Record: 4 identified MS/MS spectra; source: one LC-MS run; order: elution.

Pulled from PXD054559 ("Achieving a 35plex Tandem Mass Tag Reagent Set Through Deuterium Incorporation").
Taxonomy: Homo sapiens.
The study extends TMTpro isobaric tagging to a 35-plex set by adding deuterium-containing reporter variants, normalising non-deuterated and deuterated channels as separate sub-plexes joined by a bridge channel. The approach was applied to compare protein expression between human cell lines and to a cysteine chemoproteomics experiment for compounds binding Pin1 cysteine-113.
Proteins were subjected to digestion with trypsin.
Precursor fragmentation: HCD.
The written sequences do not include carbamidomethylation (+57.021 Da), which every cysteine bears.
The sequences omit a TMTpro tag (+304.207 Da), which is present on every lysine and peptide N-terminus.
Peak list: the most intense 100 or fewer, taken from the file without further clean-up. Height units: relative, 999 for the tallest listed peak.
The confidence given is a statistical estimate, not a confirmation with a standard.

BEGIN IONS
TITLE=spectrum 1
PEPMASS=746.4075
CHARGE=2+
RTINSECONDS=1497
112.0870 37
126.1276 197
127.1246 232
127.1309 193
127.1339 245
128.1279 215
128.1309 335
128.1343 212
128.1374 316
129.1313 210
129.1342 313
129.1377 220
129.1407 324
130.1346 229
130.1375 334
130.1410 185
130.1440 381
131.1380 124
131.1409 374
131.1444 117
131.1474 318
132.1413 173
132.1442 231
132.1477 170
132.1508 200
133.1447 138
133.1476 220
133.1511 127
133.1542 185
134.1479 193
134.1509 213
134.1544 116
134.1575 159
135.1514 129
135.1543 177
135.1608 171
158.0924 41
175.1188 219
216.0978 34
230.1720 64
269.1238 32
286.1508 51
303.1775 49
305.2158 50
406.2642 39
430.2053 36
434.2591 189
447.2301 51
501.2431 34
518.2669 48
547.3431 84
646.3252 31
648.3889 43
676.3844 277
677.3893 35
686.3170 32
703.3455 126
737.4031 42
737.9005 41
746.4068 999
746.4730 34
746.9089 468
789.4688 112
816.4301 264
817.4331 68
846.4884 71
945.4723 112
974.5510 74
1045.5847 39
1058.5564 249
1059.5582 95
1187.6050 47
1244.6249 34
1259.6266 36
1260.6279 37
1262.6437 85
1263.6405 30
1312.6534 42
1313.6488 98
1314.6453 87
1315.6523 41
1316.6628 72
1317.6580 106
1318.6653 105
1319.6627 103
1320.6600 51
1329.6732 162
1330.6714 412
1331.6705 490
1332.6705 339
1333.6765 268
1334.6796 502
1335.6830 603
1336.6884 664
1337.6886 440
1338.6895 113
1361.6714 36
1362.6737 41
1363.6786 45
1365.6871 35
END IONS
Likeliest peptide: ELEIGQAGSQR
How sure: confident
Order taken from the database: G8-S9
Ion assignments:
prec++ 746.41
prec++ isotope 746.91
reporter 130.14
reporter 131.14
reporter 128.13
reporter 130.14
reporter 129.14
reporter 131.15
reporter 128.14
reporter 129.13
b3+ 676.38
y8+ 816.43
y10+ 1058.56
reporter 127.13
reporter 127.12
reporter 132.14
reporter 130.13
reporter 129.14
reporter 133.15
y1+ 175.12
reporter 128.13
reporter 134.15
reporter 128.13
reporter 129.13
reporter 132.15
reporter 126.13
reporter 134.15
reporter 127.13
b1+ 434.26
reporter 133.15
reporter 130.14
reporter 135.15
reporter 132.14
reporter 135.16
reporter 132.15
reporter 134.16
reporter 133.14
reporter 135.15
reporter 133.15
y7+ 703.35
reporter 131.14
reporter 131.14
reporter 134.15
b4+ 789.47
y9+ 945.47
y10+ isotope 1059.56
b2+ 547.34
b6+ 974.55
b5+ 846.49
y8+ isotope 817.43
y4+ 447.23
y2-NH3+ 286.15
whole tag 305.22
y2+ 303.18
y5+ 518.27
a3+ 648.39
prec-H2O++ 737.40
y1-NH3+ 158.09
prec-H2O++ isotope 737.90
b7+ 1045.58
a1+ 406.26
imm(R-NH3) 112.09
y4-NH3+ 430.21
b3+ isotope 677.39
y5-NH3+ 501.24
internal AGS 216.10
y7-NH3+ 686.32
y6+ 646.33

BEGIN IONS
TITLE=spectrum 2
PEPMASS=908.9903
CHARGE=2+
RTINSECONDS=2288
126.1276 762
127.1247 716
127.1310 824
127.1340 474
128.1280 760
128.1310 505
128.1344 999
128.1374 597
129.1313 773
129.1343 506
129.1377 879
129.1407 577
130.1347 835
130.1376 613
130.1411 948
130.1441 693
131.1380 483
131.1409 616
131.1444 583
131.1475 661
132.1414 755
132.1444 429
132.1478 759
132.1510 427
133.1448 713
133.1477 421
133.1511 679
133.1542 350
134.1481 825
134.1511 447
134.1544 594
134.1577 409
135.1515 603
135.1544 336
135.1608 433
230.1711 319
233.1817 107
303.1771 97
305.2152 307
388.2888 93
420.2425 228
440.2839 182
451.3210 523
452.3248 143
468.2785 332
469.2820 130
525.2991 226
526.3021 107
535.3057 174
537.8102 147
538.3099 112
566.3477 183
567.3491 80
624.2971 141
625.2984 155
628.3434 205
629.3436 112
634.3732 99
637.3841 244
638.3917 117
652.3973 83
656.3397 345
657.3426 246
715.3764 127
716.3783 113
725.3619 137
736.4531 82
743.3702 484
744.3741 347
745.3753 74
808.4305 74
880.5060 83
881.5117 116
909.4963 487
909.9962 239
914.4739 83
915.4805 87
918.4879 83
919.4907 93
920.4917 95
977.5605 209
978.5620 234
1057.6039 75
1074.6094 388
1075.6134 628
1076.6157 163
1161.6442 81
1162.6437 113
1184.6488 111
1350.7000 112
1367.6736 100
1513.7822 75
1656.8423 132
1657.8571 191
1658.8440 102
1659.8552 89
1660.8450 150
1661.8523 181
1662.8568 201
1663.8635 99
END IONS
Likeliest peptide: YGMSPPGSVADK
How sure: confident
Order taken from the database: G7-S8
Ion assignments:
reporter 128.13
reporter 130.14
reporter 129.14
reporter 130.13
reporter 134.15
reporter 127.13
reporter 129.13
reporter 126.13
reporter 128.13
reporter 132.15
reporter 132.14
reporter 127.12
reporter 133.14
reporter 130.14
reporter 133.15
reporter 131.15
reporter 131.14
reporter 130.14
reporter 135.15
reporter 128.14
reporter 134.15
reporter 131.14
reporter 129.14
y1+ 451.32
reporter 129.13
reporter 128.13
b4+ 743.37
reporter 131.14
reporter 127.13
reporter 134.15
reporter 135.16
reporter 132.14
reporter 132.15
reporter 133.15
reporter 134.16
y8+ 1074.61
reporter 133.15
b4+ isotope 744.37
b3+ 656.34
reporter 135.15
b1+ 468.28
whole tag 305.22
b3+ isotope 657.34
y3+ 637.38
y7+ isotope 978.56
b2+ 525.30
y7+ 977.56
a3+ 628.34
y2+ 566.35
a1+ 440.28
y8++ 537.81
y1+ isotope 452.32
b4-H2O+ 725.36
b1+ isotope 469.28
a4+ 715.38
y3+ isotope 638.39
y9+ isotope 1162.64
a4+ isotope 716.38
y8++ isotope 538.31
a3+ isotope 629.34
b2+ isotope 526.30
y6+ 880.51
y4+ 736.45
y9+ 1161.64
y2+ isotope 567.35
b4+ 2nd isotope 745.38

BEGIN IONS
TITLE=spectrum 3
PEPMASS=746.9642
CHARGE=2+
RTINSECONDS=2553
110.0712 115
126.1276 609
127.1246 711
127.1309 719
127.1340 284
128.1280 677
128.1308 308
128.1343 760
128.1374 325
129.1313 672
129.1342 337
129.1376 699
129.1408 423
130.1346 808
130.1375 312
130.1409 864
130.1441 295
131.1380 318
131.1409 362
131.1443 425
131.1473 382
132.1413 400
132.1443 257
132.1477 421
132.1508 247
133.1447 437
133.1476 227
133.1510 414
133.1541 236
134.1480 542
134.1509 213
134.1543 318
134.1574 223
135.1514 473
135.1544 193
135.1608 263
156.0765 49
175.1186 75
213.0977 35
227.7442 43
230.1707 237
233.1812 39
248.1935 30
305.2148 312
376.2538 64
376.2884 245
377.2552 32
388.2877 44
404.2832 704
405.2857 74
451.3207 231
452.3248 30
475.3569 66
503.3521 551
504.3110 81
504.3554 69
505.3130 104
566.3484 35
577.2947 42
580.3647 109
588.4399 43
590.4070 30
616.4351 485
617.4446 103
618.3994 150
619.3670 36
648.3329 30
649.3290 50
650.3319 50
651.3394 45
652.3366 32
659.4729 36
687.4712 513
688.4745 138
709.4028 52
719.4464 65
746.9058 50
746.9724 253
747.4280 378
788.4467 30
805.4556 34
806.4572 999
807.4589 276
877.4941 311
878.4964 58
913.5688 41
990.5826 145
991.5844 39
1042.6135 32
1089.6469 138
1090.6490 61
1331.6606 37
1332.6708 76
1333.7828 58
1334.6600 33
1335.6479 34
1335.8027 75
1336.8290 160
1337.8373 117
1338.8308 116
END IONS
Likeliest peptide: VVLAPEEK
How sure: confident
Order taken from the database: none
Ion assignments:
y4+ 806.46
reporter 130.14
reporter 130.13
reporter 128.13
reporter 127.13
reporter 127.12
b1+ 404.28
reporter 129.14
reporter 128.13
reporter 129.13
reporter 126.13
b2+ 503.35
reporter 134.15
b4+ 687.47
b3+ 616.44
reporter 135.15
reporter 133.14
reporter 131.14
reporter 129.14
reporter 132.15
reporter 133.15
reporter 132.14
reporter 131.15
reporter 131.14
reporter 129.13
reporter 128.14
reporter 134.15
reporter 131.14
reporter 130.14
whole tag 305.21
y5+ 877.49
reporter 128.13
reporter 130.14
reporter 127.13
y4+ isotope 807.46
reporter 135.16
reporter 132.14
reporter 132.15
a1+ 376.29
reporter 133.15
y1+ 451.32
reporter 133.15
reporter 134.16
reporter 134.15
reporter 135.15
y6+ 990.58
b4+ isotope 688.47
y7+ 1089.65
y2+ 580.36
b1+ isotope 405.29
b2+ isotope 504.36
a2+ 475.36
y7+ isotope 1090.65
y5+ isotope 878.50
y3+ 709.40
a3+ 588.44
b6+ 913.57
y6+ isotope 991.58
b7+ 1042.61
y1+ isotope 452.32
y4-H2O+ 788.45

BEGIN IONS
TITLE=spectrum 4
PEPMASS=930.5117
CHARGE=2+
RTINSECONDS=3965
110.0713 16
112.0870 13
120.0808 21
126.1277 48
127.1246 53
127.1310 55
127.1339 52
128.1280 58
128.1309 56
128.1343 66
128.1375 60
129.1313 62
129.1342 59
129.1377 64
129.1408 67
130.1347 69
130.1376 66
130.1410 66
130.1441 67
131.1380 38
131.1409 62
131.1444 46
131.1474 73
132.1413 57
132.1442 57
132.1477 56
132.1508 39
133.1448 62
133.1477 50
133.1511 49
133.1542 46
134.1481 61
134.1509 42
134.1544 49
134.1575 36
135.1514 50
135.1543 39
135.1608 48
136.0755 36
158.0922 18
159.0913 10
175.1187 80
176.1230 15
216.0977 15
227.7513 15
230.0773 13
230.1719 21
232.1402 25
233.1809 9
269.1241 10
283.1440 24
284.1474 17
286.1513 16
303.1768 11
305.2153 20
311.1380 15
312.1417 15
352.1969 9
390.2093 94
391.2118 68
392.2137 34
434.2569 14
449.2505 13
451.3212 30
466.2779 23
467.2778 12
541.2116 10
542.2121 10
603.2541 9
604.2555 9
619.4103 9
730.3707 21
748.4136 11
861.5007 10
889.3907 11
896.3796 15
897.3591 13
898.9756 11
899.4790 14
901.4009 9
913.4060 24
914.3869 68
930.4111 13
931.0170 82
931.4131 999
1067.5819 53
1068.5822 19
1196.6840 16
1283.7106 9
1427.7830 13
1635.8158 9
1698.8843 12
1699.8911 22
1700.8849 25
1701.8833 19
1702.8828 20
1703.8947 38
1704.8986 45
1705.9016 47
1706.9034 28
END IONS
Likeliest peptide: EGSSPALSTLFPPPR
How sure: confident
Order taken from the database: G2-F11
Ion assignments:
y1+ 175.12
reporter 131.15
reporter 130.13
reporter 129.14
reporter 130.14
reporter 130.14
reporter 130.14
reporter 128.13
reporter 129.14
reporter 133.14
reporter 131.14
reporter 129.13
reporter 134.15
reporter 128.14
reporter 129.13
reporter 128.13
reporter 132.14
reporter 132.14
reporter 128.13
reporter 132.15
reporter 127.13
reporter 127.12
reporter 127.13
reporter 133.15
reporter 135.15
reporter 133.15
reporter 134.15
reporter 126.13
reporter 135.16
reporter 133.15
reporter 131.14
reporter 134.15
reporter 135.15
reporter 132.15
reporter 131.14
reporter 134.16
y4+ 466.28
imm(F) 120.08
whole tag 305.22
y1-NH3+ 158.09
y1+ isotope 176.12
b1+ 434.26
imm(R-NH3) 112.09
y4-NH3+ 449.25
y4+ isotope 467.28
y3-NH3+ 352.20